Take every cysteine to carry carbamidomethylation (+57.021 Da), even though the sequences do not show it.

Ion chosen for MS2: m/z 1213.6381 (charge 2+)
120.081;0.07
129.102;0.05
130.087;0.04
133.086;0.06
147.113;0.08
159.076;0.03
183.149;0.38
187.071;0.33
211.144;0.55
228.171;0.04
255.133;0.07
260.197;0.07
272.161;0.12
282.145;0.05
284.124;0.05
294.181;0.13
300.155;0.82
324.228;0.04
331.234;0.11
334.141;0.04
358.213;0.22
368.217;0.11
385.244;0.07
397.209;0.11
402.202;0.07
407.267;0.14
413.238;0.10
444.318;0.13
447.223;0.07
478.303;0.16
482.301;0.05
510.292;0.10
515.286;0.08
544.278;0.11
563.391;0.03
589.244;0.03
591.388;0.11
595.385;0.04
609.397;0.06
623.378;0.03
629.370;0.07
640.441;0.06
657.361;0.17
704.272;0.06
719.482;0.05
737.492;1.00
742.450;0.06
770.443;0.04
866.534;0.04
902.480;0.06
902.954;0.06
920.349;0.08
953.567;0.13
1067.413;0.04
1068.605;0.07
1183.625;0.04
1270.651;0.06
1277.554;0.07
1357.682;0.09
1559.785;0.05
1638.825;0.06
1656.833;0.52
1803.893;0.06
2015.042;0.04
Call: GELLPIFPTTSSDDSEPPVLALK
Estimated confidence: 0.99
Lower-ranked matches: none close
Theoretical neutral mass: 2425.2628 Da
Bond coverage: 18 of 22
Fragment assignments:
| m/z | ion |
|---|---|
| 120.081 | imm. F |
| 129.102 | y1-18 |
| 130.087 | y1-17 |
| 147.113 | y1 |
| 159.076 | a2 |
| 183.149 | internal LP-28 |
| 187.071 | b2 |
| 211.144 | internal LP |
| 260.197 | y2 |
| 272.161 | a3 |
| 282.145 | b3-18 |
| 294.181 | internal PPV |
| 300.155 | b3 |
| 324.228 | internal LLP |
| 331.234 | y3 |
| 358.213 | internal PIF |
| 385.244 | a4 |
| 407.267 | internal PPVL |
| 413.238 | b4 |
| 444.318 | y4 |
| 447.223 | internal FPTT |
| 478.303 | internal PPVLA |
| 482.301 | a5 |
| 510.292 | b5 |
| 589.244 | internal PTTSSD |
| 591.388 | internal PPVLAL |
| 595.385 | a6 |
| 623.378 | b6 |
| 640.441 | y6 |
| 657.361 | internal PIFPTT |
| 737.492 | y7 |
| 742.450 | a7 |
| 770.443 | b7 |
| 866.534 | y8 |
| 953.567 | y9 |
| 1183.625 | y11 |
| 1270.651 | y12 |
| 1357.682 | y13 |
| 1559.785 | y15 |
| 1638.825 | y16-18 |
| 1656.833 | y16 |
| 1803.893 | y17 |

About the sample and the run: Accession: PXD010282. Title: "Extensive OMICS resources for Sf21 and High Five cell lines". Species listed for the study: Spodoptera frugiperda and Trichoplusia ni. Sample conditions: strain: Sf21; material: cells; extract: tryptic peptides, high pH reversed-phase prefractionated; method: MaxQuant Andromeda peak list, HCD FTMS. Proteolysis was carried out with trypsin. Where isotope peaks gave a fragment's charge, it was converted to its singly charged m/z.